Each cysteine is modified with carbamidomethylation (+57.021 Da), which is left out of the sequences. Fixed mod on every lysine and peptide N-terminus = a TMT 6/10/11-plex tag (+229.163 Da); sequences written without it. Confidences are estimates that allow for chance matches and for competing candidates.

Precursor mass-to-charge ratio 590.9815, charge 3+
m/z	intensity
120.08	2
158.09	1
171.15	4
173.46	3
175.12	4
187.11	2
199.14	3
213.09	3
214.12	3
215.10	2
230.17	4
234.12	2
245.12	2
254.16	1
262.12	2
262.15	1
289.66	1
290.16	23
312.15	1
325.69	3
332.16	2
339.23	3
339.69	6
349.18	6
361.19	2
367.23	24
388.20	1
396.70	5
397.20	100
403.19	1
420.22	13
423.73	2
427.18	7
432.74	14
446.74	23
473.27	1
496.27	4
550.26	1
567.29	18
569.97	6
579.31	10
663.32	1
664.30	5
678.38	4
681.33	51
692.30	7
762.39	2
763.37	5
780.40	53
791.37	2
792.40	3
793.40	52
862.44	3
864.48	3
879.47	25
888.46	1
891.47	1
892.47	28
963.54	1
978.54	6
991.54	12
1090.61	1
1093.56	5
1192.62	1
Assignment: HPDVDVVVNFASSR
ID confidence: near certain
Modified residues: only the fixed ones
Calculated mass: 1769.9263 Da
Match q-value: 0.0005
Source protein: ATP citrate synthase (CTHT_0015950, G0S246)
Protein positions: 108-121
Neutral mass: 1769.923 Da
Order not shown by the fragments: P2-D3
Peak identities: imm F = 120.08; y1-17 = 158.09; internal VV-28 = 171.15; y1 = 175.12; internal DV-28 = 187.11; internal VV = 199.14; internal PD = 213.09; internal VN = 214.12; internal DV = 215.10; cleaved tag = 230.17; internal NF-28 = 234.12; y2-17 = 245.12; internal NF = 262.12; y2 = 262.15; b3(2+) = 290.16; internal PDV = 312.15; y3-17 = 332.16; a1 = 339.23; b4(2+) = 339.69; y3 = 349.18; internal VNF = 361.19; b1 = 367.23; b5-18(2+) = 388.20; b5(2+) = 397.20; y4-17 = 403.19; y4 = 420.22; internal PDVD = 427.18; b6(2+) = 446.74; b7(2+) = 496.27; y5-17 = 550.26; y5 = 567.29; b3 = 579.31; y6-18 = 663.32; y6-17 = 664.30; b4 = 678.38; y6 = 681.33; y7-18 = 762.39; y7-17 = 763.37; y7 = 780.40; b5 = 793.40; y8-17 = 862.44; a6 = 864.48; y8 = 879.47; b6 = 892.47; a7 = 963.54; y9 = 978.54; b7 = 991.54; b8 = 1090.61; y10 = 1093.56; y11 = 1192.62

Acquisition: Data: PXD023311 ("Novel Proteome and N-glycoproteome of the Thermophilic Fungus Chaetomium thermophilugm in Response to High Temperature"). Organism(s): Thermochaetoides thermophila. Conditions of this sample: strain: CGMCC 3.17990; material: mycelium; medium: CCM medium; time: 3 days growth; temperature: 30, 50 and 55 °C mixed in one TMT set; fraction: 5. Proteins were digested with trypsin. Instrument used: Q Exactive Plus. Fragmentation used: HCD.